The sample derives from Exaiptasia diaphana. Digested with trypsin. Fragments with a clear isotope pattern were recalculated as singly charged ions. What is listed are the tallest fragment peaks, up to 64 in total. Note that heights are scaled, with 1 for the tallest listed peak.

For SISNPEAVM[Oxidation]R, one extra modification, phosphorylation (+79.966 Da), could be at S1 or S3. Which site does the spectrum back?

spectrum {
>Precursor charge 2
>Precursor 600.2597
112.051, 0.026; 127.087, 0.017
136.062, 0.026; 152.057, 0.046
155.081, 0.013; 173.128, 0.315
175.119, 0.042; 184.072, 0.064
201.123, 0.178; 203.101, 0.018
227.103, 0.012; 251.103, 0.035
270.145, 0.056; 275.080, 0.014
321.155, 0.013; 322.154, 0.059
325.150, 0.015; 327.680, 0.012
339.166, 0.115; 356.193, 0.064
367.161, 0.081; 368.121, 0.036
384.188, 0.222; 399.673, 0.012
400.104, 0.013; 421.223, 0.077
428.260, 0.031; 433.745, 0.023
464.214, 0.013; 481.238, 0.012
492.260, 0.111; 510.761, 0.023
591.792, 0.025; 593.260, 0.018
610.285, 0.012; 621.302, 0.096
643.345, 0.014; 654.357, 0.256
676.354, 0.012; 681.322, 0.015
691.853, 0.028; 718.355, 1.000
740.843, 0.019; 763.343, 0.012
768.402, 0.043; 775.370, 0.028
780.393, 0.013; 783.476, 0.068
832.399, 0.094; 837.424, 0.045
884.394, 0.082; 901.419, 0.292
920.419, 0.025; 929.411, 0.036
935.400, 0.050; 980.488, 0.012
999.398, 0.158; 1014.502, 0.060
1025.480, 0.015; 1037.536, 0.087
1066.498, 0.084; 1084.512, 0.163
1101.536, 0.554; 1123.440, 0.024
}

The signal assigned to b2 at 201.123 and y8 at 999.398 is compatible with S3 and not with S1. The modification is placed on S3, which gives SIS[Phospho]NPEAVM[Oxidation]R.

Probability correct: 0.99
What each peak is: 173.128 [a2] | 175.119 [y1] | 201.123 [b2] | 227.103 [internal PE] | 270.145 [b3-H3PO4] | 322.154 [y2] | 368.121 [b3] | 384.188 [b4-H3PO4] | 421.223 [y3] | 428.260 [y4-CH4SO] | 481.238 [b5-H3PO4] | 492.260 [y4] | 610.285 [b6-H3PO4] | 621.302 [y5] | 654.357 [y6-CH4SO] | 681.322 [b7-H3PO4] | 718.355 [y6] | 768.402 [y7-CH4SO] | 780.393 [b8-H3PO4] | 832.399 [y7] | 901.419 [y8-H3PO4] | 935.400 [y8-CH4SO] | 999.398 [y8] | 1014.502 [y9-H3PO4]